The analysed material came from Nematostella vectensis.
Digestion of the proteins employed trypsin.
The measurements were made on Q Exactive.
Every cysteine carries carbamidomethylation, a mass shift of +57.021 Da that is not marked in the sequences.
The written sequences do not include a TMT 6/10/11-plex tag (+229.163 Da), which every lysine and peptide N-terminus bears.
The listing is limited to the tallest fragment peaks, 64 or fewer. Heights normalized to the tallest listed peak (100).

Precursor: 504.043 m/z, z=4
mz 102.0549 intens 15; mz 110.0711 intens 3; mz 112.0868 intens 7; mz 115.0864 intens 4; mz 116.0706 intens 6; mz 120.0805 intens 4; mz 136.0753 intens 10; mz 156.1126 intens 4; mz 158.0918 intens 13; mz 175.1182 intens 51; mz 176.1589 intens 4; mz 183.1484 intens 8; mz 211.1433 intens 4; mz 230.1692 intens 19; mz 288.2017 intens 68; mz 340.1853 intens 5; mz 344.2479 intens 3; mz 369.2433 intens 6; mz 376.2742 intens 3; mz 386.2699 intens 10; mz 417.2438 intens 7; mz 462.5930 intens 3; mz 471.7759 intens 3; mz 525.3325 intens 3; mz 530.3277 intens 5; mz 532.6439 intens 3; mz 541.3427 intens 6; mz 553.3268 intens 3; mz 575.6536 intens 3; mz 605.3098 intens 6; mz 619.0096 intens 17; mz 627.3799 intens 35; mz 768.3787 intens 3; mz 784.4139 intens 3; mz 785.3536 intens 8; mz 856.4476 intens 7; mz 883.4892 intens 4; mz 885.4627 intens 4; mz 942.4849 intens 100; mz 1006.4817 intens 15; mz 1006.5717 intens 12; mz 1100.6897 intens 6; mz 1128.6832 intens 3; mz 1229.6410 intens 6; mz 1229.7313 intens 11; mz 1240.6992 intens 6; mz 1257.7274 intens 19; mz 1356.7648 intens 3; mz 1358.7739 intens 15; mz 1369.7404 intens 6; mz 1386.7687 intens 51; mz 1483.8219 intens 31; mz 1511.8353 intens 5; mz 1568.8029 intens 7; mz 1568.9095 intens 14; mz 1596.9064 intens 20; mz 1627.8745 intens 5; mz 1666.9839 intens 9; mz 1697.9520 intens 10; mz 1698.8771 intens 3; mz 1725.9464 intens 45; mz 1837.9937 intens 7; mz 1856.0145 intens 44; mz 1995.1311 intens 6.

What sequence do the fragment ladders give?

Precursor m/z = 504.043, charge = 4+, neutral mass = 2012.143 Da.

For the y series, read from the C-terminus and start from water plus a proton (19.018):
y1 175.1182: +156.1004 = R
y2 288.2017: +113.0835 = L/I
y3 417.2438: +129.0421 = E
y4 530.3277: +113.0839 = L/I
y5 627.3799: +97.0522 = P
y7 885.4627: +258.0828 = a mass that would fit E + E
y9 1356.7648: +471.3021 = tentatively K(+229.16) + N, order unknown
y? 1627.8745: +271.1097 = tentatively D + R, order unknown
Remainder from the last y ion to MH+: 385.28 = R with the terminal +229.16

The b ladder begins at 1.007 (a proton) and is read from the N-terminus:
b1 386.2699: +385.2626 = R with the terminal +229.16
b? 1128.6832: +742.4133 = an unresolved gap
b? 1257.7274: +129.0442 = E
b? 1386.7687: +129.0413 = E
b? 1483.8219: +97.0532 = P
b? 1596.9064: +113.0845 = L/I
b? 1725.9464: +129.0400 = E
Gap between the last b ion and the whole peptide (MH+, less water): 269.19 = tentatively L/I + R, order unknown

These steps get as far as R{271.1097}{471.3021}EEPLELR, leaving the gaps open. Leu and Ile weigh the same, so both are written L.

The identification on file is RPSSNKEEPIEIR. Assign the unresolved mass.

- PSS: calculated 271.117, observed 271.1097
- NK(tmt): calculated 471.301, observed 471.3021
Whole peptide: calculated 2012.142 Da, measured 2012.143.

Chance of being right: 0.99
Fragment assignments: [(175.12, "y1 +R"), (288.20, "y2 +I"), (417.24, "y3 +E"), (530.33, "y4 +I"), (627.38, "y5 +P"), (885.46, "y7 +EE"), (1356.76, "y9 +NK"), (1627.87, "y12 +PSS"), (386.27, "b1 +R"), (1128.68, "b6"), (1257.73, "b7 +E"), (1386.77, "b8 +E"), (1483.82, "b9 +P"), (1596.91, "b10 +I"), (1725.95, "b11 +E"), (158.09, "y1-NH3"), (553.33, "b3-NH3"), (1240.70, "b7-NH3"), (1369.74, "b8-NH3"), (1100.69, "a6"), (1229.73, "a7"), (1358.77, "a8"), (1568.91, "a10"), (1697.95, "a11"), (183.15, "int. PI-CO"), (211.14, "int. PI"), (340.19, "int. EPI"), (102.05, "immonium E"), (112.09, "immonium R-NH3"), (230.17, "intact tag")]